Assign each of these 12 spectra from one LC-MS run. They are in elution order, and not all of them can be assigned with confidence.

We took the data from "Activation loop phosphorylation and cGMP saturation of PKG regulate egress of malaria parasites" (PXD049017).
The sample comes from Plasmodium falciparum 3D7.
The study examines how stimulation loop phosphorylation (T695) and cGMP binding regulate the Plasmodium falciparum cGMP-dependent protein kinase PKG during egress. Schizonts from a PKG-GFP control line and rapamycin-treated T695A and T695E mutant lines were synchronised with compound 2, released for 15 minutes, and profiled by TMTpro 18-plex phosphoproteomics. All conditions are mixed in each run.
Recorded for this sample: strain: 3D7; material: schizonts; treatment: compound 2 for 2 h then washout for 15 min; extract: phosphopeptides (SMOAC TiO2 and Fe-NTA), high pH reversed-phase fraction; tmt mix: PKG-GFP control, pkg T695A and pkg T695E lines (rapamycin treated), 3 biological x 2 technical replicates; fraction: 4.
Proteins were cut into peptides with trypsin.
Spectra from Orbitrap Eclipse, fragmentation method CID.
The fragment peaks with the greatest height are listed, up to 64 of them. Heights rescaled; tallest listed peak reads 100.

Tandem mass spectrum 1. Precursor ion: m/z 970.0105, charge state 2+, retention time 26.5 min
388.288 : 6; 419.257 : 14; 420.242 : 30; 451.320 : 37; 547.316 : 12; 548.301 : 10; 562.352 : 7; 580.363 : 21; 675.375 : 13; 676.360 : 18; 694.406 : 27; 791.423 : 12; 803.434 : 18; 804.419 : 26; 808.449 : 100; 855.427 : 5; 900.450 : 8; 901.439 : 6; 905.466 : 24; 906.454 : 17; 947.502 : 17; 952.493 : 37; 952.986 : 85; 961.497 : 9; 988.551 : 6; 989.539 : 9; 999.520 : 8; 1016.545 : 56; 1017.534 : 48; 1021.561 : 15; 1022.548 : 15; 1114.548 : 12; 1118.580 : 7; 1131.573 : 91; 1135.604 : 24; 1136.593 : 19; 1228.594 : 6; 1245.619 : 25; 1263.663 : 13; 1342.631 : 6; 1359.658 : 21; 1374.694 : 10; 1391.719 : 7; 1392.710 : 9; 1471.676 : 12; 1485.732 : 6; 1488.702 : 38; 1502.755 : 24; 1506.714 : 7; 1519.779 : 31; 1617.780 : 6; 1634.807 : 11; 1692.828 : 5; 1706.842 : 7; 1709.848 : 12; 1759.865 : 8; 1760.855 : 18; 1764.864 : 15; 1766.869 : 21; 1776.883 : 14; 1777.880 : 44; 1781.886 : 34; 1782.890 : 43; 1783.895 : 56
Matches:
  [TMTpro]-N[Deamidated]QQQNVNNNEK[TMTpro] | 98%
Monoisotopic mass: 1938.0052 Da; Matched intensity: 54%; Protein match: GPI-anchored micronemal antigen (PF3D7_0828800, Q8IBB9)
Labelled peaks:
mz,ion
420.24,b1
451.32,y1
548.30,b2
562.35,y2-H2O
580.36,y2
676.36,b3
694.41,y3
791.42,y4-NH3
804.42,b4
808.45,y4
900.45,b5-H2O
901.44,b5-NH3
905.47,y5-NH3
961.50,precursor-NH3++
989.54,a6
999.52,b6-H2O
1017.53,b6
1021.56,y6
1114.55,b7-NH3
1118.58,y7-NH3
1131.57,b7
1135.60,y7
1228.59,b8-NH3
1245.62,b8
1263.66,y8
1342.63,b9-NH3
1359.66,b9
1374.69,y9-NH3
1391.72,y9
1471.68,b10-NH3
1488.70,b10
1502.76,y10-NH3
1519.78,y10

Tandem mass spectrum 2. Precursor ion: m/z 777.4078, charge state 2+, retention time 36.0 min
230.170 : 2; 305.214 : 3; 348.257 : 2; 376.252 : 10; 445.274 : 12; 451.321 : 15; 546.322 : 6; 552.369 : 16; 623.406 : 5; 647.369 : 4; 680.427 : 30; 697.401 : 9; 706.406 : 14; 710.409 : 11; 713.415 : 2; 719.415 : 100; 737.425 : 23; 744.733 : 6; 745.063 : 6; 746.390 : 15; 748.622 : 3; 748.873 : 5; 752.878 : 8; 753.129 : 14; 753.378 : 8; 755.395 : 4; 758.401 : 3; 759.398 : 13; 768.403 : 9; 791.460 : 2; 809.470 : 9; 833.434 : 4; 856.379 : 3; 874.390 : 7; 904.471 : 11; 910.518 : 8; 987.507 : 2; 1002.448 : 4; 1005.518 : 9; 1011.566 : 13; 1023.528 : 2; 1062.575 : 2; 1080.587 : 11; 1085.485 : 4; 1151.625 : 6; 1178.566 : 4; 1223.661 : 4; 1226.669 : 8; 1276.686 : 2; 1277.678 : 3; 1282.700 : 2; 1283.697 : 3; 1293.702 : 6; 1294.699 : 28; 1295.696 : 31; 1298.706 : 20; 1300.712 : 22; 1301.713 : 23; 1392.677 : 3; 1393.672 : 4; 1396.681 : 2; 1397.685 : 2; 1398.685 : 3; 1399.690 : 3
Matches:
  [TMTpro]-AS[Phospho]TTEGATK[TMTpro] | 98%
Monoisotopic mass: 1552.7995 Da; Matched intensity: 32%; Protein match: Knob-associated histidine-rich protein (PF3D7_0202000, Q9TY99); Cleavage: one end was not made by the enzyme
Labelled peaks:
mz,ion
305.21,whole tag
348.26,a1
376.25,b1
445.27,b2-H3PO4
451.32,y1
546.32,b3-H3PO4
552.37,y2
623.41,y3
647.37,b4-H3PO4
680.43,y4
768.40,precursor-H2O++
791.46,y5-H2O
809.47,y5
833.43,b6-H3PO4
856.38,b5-H2O
874.39,b5
904.47,b7-H3PO4
910.52,y6
1002.45,b7
1005.52,b8-H3PO4
1011.57,y7
1080.59,y8-H3PO4
1085.49,b8-H2O
1178.57,y8

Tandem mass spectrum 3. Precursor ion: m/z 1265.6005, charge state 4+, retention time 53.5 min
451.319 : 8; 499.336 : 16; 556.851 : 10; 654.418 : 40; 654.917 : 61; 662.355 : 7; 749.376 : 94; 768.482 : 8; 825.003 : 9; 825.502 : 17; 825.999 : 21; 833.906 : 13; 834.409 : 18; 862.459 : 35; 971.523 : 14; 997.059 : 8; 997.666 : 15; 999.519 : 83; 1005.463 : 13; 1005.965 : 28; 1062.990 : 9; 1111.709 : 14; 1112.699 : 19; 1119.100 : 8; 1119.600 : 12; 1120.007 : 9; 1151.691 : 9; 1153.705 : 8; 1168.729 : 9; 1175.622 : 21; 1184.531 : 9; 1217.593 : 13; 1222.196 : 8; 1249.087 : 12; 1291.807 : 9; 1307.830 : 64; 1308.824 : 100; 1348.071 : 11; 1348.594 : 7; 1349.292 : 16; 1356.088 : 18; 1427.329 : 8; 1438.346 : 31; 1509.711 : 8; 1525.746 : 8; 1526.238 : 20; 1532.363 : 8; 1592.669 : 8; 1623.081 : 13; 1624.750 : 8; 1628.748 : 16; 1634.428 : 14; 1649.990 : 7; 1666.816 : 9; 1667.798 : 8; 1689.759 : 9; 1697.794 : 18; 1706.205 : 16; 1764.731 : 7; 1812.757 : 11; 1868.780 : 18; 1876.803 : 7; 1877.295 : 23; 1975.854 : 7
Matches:
  [TMTpro]-QNSDIHPNINNDNNDNNENNDNNENNDNNIPVN[Deamidated]NK[TMTpro]K[TMTpro] | 25%
  [TMTpro]-QNSDIHPNINNDNNDN[Deamidated]NENNDNNENNDNNIPVNNK[TMTpro]K[TMTpro] | 20%
  [TMTpro]-QNSDIHPNINNDNNDNN[Deamidated]ENNDNNENNDNNIPVNNK[TMTpro]K[TMTpro] | 10%
  [TMTpro]-QNSDIHPNINNDNN[Deamidated]DNNENNDNNENNDNNIPVNNK[TMTpro]K[TMTpro] | 5%
  none of these | 40%
Labelled peaks (first sequence):
mz,ion
451.32,y1
499.34,y3++
556.85,y4++
654.92,y6++
662.36,b9++
749.38,b4
768.48,y8++
825.50,y9++
826.00,y9++ isotope
833.91,b12++
834.41,b12++ isotope
862.46,b5
971.52,a6
997.06,y12++
997.67,y3
999.52,b6
1005.46,b15++
1005.97,b15++ isotope
1112.70,y4
1175.62,y15++
1291.81,y6-NH3
1308.82,y6
1525.75,y21++
1526.24,y21++ isotope
1649.99,y9
1666.82,b12

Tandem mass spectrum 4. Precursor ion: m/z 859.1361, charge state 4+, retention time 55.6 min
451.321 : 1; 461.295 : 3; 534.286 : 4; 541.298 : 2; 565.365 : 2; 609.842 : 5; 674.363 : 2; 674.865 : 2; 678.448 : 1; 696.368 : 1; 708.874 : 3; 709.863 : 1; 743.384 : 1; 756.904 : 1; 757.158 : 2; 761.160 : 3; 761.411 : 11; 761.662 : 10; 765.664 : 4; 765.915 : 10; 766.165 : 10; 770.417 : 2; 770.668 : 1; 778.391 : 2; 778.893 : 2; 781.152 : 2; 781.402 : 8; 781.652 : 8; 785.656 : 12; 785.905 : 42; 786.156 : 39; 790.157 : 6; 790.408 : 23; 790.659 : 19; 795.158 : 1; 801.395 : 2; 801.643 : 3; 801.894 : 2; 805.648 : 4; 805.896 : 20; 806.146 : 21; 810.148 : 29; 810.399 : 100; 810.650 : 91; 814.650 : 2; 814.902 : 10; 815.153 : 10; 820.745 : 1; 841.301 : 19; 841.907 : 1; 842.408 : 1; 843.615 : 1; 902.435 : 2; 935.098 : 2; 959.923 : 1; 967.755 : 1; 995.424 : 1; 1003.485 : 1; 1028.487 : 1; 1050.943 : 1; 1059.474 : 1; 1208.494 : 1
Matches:
  [TMTpro]-NDHK[TMTpro]DES[Phospho]S[Phospho]VHS[Phospho]FNS[Phospho]SRLNK[TMTpro] | 55%
  [TMTpro]-NDHK[TMTpro]DES[Phospho]S[Phospho]VHSFNS[Phospho]S[Phospho]RLNK[TMTpro] | 15%
  [TMTpro]-NDHK[TMTpro]DES[Phospho]S[Phospho]VHS[Phospho]FNSS[Phospho]RLNK[TMTpro] | 15%
Protein match: Polyadenylate-binding protein-interacting protein 1, putative (PF3D7_1107300, Q8IIS9)
Labelled peaks (first sequence):
mz,ion
451.32,y1
461.30,y5++
534.29,b2
565.37,y2
609.84,b5++
674.36,b6++
674.87,b6++ isotope
678.45,y3
708.87,b7-H3PO4++
709.86,y9-H3PO4++
778.39,y10-H3PO4++
778.89,y10-H3PO4++ isotope
841.91,b9-H3PO4++
842.41,b9-H3PO4++ isotope

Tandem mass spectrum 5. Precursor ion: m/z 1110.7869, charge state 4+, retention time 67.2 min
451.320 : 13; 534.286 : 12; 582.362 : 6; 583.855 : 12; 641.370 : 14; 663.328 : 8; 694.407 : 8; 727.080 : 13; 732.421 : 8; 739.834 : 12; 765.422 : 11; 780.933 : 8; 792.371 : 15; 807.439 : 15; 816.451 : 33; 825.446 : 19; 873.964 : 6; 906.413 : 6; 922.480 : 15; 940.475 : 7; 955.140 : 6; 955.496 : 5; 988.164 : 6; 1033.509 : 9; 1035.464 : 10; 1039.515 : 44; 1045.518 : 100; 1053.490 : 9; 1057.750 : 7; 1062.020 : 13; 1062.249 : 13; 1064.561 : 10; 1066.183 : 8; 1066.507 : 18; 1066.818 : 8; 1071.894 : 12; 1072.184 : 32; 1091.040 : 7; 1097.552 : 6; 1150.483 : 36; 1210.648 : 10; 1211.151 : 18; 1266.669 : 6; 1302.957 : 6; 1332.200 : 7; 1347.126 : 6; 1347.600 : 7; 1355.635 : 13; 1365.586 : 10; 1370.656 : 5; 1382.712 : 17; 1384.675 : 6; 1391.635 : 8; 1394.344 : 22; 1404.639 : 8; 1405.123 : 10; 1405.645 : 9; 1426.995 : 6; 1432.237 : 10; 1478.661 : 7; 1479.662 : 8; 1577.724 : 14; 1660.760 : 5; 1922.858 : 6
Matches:
  [TMTpro]-NDEENEDSQLVTNEGS[Phospho]DK[TMTpro]DASTK[TMTpro]DENMK[TMTpro] with an M+1 precursor | 95%
Monoisotopic mass: 4438.1113 Da; Matched intensity: 40%; Protein match: Kelch domain-containing protein, putative (PF3D7_1468100, Q8IKF6)
Labelled peaks:
mz,ion
451.32,y1
534.29,b2
582.36,y2
663.33,b3
727.08,y11+++
765.42,y12+++
780.93,y8++
792.37,b4
807.44,y4-H2O
816.45,y9++
825.45,y4
873.96,y10++
906.41,b5
940.48,y5
1035.46,b6
1150.48,b7
1210.65,y14-H3PO4++
1211.15,y14-H3PO4++ isotope
1332.20,y16-H3PO4++
1355.64,b19-H3PO4++
1365.59,b9
1382.71,y17-H3PO4++
1478.66,b10
1479.66,b10 isotope
1577.72,b11
1660.76,b12-H2O

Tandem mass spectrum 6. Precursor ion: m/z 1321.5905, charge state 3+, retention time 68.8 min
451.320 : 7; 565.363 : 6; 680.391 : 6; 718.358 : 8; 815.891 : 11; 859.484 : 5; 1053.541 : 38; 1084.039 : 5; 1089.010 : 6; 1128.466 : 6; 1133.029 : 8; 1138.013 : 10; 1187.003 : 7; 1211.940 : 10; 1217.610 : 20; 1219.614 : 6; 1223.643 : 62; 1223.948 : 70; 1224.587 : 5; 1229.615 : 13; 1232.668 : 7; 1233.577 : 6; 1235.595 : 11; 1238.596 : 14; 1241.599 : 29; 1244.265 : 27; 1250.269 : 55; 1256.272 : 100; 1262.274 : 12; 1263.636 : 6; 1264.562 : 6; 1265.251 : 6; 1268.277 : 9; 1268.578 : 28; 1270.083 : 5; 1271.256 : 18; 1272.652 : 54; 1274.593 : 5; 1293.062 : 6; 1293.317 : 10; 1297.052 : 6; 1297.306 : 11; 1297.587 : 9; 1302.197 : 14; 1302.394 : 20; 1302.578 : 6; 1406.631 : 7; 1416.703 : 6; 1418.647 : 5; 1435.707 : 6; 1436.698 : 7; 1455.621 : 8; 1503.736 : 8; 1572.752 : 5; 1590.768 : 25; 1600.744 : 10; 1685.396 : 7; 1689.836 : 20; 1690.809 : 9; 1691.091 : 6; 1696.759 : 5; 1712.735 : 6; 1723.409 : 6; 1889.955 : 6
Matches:
  [TMTpro]-NSYNNRPS[Phospho]TS[Phospho]IHS[Phospho]ATVVSSGGNNNTSSSFK[TMTpro] | 55%
  [TMTpro]-NSYNNRPS[Phospho]TS[Phospho]IHSAT[Phospho]VVSSGGNNNTSSSFK[TMTpro] | 15%
  [TMTpro]-NSYNNRPS[Phospho]T[Phospho]SIHS[Phospho]ATVVSSGGNNNTSSSFK[TMTpro] | 10%
  [TMTpro]-NSYNNRPST[Phospho]S[Phospho]IHS[Phospho]ATVVSSGGNNNTSSSFK[TMTpro] | 10%
Protein match: NTF2 domain-containing protein (PF3D7_1423700, Q8ILL5)
Labelled peaks (first sequence):
mz,ion
451.32,y1
859.48,y5
1053.54,b6
1084.04,y19-H3PO4++
1128.47,b16-H2O++
1133.03,y19++
1138.01,b17-H3PO4++
1187.00,b17++
1219.61,b8-H3PO4
1264.56,y21-NH3++
1274.59,y22-H3PO4++
1406.63,y24-H3PO4++
1416.70,y11
1418.65,b9
1455.62,y24++
1503.74,y12
1572.75,y13-H2O
1590.77,y13
1600.74,b11-H3PO4
1689.84,y14
1889.96,y16

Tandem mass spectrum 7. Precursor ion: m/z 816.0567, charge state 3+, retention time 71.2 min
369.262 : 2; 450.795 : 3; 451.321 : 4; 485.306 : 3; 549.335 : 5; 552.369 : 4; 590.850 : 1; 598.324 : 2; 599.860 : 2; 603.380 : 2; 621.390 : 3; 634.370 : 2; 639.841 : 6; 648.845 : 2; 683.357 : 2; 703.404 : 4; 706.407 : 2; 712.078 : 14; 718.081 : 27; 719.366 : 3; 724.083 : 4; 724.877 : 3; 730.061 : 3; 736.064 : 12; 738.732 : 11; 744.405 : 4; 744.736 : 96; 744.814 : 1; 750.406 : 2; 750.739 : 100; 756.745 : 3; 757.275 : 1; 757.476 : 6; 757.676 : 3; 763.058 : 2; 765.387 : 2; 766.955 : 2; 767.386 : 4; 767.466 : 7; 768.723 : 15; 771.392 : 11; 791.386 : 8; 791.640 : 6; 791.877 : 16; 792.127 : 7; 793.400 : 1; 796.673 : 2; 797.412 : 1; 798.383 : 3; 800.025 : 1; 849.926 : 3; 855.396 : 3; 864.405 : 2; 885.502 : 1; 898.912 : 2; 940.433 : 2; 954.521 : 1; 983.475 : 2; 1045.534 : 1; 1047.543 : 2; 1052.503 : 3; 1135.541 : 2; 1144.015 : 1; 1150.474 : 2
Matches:
  [TMTpro]-K[TMTpro]YS[Phospho]QTS[Phospho]TYS[Phospho]TK[TMTpro] | 85%
  none of these | 15%
Monoisotopic mass: 2445.1453 Da; Matched intensity: 13%; Protein match: Alpha/beta-hydrolase, putative (PF3D7_1328500, A0A5K1K859)
Labelled peaks:
mz,ion
369.26,b1++
450.80,b2++
451.32,y1
485.31,b3-H3PO4++
549.34,b4-H3PO4++
552.37,y2
598.32,b4++
599.86,b5-H3PO4++
621.39,y3-H3PO4
639.84,b5-H2O++
648.85,b5++
683.36,b6-H3PO4++
719.37,y3
855.40,b8-H2O++
864.41,b8++
885.50,y5-H3PO4
898.91,b9-H3PO4++
983.48,y5
1052.50,y6-H3PO4
1150.47,y6

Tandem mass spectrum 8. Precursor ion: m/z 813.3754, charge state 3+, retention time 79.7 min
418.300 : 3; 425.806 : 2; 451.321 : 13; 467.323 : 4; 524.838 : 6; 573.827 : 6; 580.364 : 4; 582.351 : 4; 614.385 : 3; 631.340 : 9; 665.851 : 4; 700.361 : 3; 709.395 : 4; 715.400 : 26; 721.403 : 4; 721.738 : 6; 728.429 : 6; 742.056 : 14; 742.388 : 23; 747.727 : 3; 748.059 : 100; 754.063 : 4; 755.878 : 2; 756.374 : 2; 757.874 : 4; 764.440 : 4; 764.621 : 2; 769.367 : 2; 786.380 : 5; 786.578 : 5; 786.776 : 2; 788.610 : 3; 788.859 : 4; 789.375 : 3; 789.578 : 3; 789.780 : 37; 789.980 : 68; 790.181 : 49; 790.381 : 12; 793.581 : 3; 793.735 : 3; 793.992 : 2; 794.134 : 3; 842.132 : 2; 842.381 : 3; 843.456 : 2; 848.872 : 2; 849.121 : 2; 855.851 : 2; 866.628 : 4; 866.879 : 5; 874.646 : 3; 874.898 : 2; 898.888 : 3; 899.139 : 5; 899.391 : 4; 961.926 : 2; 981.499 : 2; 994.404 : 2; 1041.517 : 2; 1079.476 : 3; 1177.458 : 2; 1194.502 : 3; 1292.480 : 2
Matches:
  [TMTpro]-IK[TMTpro]T[Phospho]DDS[Phospho]S[Phospho]DNYK[TMTpro] | 90%
Monoisotopic mass: 2437.1038 Da; Matched intensity: 15%; Protein match: DnaJ protein, putative (PF3D7_1005600, C6S3C2)
Labelled peaks:
mz,ion
418.30,b1
425.81,b2++
451.32,y1
467.32,b3-H3PO4++
524.84,b4-H3PO4++
573.83,b4++
582.35,b5-H3PO4++
614.39,y2
631.34,b5++
665.85,b6-H3PO4++
728.43,y3
843.46,y4
855.85,b8++
961.93,y10-H3PO4++
994.40,b10++
1079.48,y6-H3PO4
1177.46,y6
1194.50,y7-H3PO4
1292.48,y7

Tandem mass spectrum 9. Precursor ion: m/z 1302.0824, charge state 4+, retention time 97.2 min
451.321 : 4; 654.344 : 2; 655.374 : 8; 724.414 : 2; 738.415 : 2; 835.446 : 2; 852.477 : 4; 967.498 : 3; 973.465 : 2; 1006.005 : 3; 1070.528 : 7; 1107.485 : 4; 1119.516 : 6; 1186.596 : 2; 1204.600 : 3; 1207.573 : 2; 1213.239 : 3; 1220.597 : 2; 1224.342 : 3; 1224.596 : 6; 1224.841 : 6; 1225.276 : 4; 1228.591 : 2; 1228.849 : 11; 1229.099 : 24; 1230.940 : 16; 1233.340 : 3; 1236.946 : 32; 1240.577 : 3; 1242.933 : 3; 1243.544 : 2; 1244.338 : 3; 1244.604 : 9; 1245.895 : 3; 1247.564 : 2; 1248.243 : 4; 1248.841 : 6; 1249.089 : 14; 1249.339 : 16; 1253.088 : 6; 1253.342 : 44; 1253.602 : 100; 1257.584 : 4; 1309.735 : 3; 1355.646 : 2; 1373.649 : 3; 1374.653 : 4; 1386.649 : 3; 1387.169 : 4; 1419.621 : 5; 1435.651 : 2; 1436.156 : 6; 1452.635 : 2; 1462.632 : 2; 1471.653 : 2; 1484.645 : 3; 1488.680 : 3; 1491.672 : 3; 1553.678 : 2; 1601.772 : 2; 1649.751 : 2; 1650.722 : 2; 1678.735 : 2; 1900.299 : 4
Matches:
  [TMTpro]-EQK[TMTpro]WEPS[Phospho]EENYEPAS[Phospho]EK[TMTpro]C[Carbamidomethyl]ET[Phospho]LDENYDQSGEK[TMTpro] | 85%
  none of these | 15%
Monoisotopic mass: 5204.2918 Da; Matched intensity: 19%; Protein match: Uncharacterized protein (PF3D7_0410900, Q9U0H9)
Labelled peaks:
mz,ion
451.32,y1
655.37,b5++
724.41,y4
738.42,b7-H3PO4++
835.45,y5-NH3
852.48,y5
967.50,y6
973.47,b10++
1006.01,b11-H3PO4++
1070.53,b12-H3PO4++
1119.52,b12++
1244.60,y8
1309.74,b5
1355.65,y9-H2O
1373.65,y9
1374.65,y9 isotope
1435.65,y19-H3PO4++
1436.16,y19-H3PO4++ isotope
1471.65,y10-NH3
1484.65,y19++
1488.68,y10
1601.77,y11
1678.74,y22-H2O++

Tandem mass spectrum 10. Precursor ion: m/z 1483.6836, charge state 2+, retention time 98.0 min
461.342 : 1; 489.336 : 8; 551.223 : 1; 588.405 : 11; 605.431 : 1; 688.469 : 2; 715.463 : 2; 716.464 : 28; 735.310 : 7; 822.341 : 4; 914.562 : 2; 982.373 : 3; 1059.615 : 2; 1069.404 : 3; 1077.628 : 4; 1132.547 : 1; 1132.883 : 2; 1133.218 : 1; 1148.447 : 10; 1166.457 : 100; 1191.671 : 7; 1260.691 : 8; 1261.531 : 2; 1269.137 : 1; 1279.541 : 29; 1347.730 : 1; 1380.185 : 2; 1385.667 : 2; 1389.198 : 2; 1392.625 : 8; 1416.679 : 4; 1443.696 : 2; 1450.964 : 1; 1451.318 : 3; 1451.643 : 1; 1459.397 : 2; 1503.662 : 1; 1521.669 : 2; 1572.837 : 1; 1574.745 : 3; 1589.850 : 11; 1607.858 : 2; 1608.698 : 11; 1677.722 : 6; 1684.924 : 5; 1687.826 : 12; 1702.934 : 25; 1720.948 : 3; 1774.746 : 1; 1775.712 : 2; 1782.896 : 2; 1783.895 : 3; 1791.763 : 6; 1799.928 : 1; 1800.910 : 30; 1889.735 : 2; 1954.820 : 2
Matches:
  [TMTpro]-AIVQPTYNS[Phospho]SEILPSC[Carbamidomethyl]SPSGC[Carbamidomethyl]ASR with an M+1 precursor | 75%
  [TMTpro]-AIVQPTYNSS[Phospho]EILPSC[Carbamidomethyl]SPSGC[Carbamidomethyl]ASR with an M+1 precursor | 15%
Protein match: Pv-fam-g protein (PF3D7_1455300, Q8IKS5)
Labelled peaks (first sequence):
mz,ion
461.34,a2
489.34,b2
588.41,b3
688.47,a4
716.46,b4
914.56,b6
1059.62,b7-H2O
1077.63,b7
1148.45,y11-NH3
1191.67,b8
1260.69,b9-H3PO4
1261.53,y12-NH3
1347.73,b10-H3PO4
1503.66,y14-NH3
1574.75,b11
1589.85,b12-H3PO4
1687.83,b12
1702.93,b13-H3PO4
1782.90,b13-H2O
1783.90,b13-NH3
1800.91,b13

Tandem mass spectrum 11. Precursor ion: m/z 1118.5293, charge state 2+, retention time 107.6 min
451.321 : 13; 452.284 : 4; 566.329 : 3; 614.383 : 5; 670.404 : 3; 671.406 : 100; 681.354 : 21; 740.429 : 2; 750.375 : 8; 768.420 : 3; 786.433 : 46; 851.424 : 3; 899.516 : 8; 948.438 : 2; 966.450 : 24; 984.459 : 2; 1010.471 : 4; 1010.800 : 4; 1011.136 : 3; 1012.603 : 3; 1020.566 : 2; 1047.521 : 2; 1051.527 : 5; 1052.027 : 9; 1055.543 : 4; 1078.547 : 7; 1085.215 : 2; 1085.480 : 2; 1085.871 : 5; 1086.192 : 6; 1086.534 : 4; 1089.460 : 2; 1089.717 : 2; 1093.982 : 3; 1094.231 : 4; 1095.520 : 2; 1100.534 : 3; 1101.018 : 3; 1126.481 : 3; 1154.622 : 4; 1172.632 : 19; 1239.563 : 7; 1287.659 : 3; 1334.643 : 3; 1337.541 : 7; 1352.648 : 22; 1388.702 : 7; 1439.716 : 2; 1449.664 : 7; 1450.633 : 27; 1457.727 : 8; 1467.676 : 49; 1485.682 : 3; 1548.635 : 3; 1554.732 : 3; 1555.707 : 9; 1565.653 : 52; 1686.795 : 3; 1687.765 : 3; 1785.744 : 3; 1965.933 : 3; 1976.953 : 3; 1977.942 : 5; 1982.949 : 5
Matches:
  [TMTpro]-FNDST[Phospho]DC[Carbamidomethyl]LLN[Deamidated]GYK[TMTpro] | 90%
Monoisotopic mass: 2235.0416 Da; Matched intensity: 77%; Protein match: Zinc finger protein, putative (PF3D7_1433400, Q8ILC9)
Labelled peaks:
mz,ion
451.32,y1
452.28,b1
566.33,b2
614.38,y2
671.41,y3
681.35,b3
750.38,b4-H2O
768.42,y4-H2O
786.43,y4
851.42,b5-H3PO4
899.52,y5
966.45,b6-H3PO4
1012.60,y6
1126.48,b7-H3PO4
1172.63,y7
1239.56,b8-H3PO4
1287.66,y8
1337.54,b8
1352.65,b9-H3PO4
1450.63,b9
1457.73,y10-H3PO4
1467.68,b10-H3PO4
1548.64,b10-NH3
1555.71,y10
1565.65,b10
1686.80,y12-H3PO4
1687.77,b12-H3PO4
1785.74,b12

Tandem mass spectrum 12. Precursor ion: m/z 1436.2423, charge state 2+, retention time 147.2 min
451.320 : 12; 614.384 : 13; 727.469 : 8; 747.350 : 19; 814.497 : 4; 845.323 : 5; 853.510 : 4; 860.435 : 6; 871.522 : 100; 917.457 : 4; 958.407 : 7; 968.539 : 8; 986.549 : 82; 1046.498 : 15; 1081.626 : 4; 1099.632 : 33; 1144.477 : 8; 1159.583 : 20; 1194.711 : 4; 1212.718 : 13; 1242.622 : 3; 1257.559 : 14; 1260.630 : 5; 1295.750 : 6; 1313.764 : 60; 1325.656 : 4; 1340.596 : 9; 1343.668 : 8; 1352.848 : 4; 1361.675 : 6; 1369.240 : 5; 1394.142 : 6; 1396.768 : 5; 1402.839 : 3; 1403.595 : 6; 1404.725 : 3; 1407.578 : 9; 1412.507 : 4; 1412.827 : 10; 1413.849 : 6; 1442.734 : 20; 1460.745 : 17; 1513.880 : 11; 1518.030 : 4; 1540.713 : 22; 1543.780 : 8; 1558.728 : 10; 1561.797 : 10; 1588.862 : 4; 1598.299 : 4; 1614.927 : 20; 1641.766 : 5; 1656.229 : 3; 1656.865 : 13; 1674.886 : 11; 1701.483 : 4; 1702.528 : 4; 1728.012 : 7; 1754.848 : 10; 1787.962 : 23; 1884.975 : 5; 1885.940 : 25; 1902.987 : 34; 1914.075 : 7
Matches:
  [TMTpro]-S[Phospho]EEDLGEITTVTLLN[Deamidated]GSIYK[TMTpro] | 90%
Monoisotopic mass: 2870.4699 Da; Matched intensity: 83%; Protein match: MORN repeat protein, putative (PF3D7_1461400, Q8IKL8)
Labelled peaks:
mz,ion
451.32,y1
614.38,y2
727.47,y3
747.35,b4-H3PO4
814.50,y4
845.32,b4
853.51,y5-H2O
860.44,b5-H3PO4
871.52,y5
917.46,b6-H3PO4
958.41,b5
968.54,y6-H2O
986.55,y6
1046.50,b7-H3PO4
1081.63,y7-H2O
1099.63,y7
1144.48,b7
1159.58,b8-H3PO4
1194.71,y8-H2O
1212.72,y8
1257.56,b8
1260.63,b9-H3PO4
1295.75,y9-H2O
1313.76,y9
1340.60,b9-H2O
1361.68,b10-H3PO4
1412.83,y10
1460.75,b11-H3PO4
1513.88,y11
1540.71,b11-H2O
1558.73,b11
1561.80,b12-H3PO4
1614.93,y12
1641.77,b12-H2O
1674.89,b13-H3PO4
1728.01,y13
1754.85,b13-H2O
1787.96,b14-H3PO4
1885.94,b14
1902.99,b15-H3PO4
1914.08,y15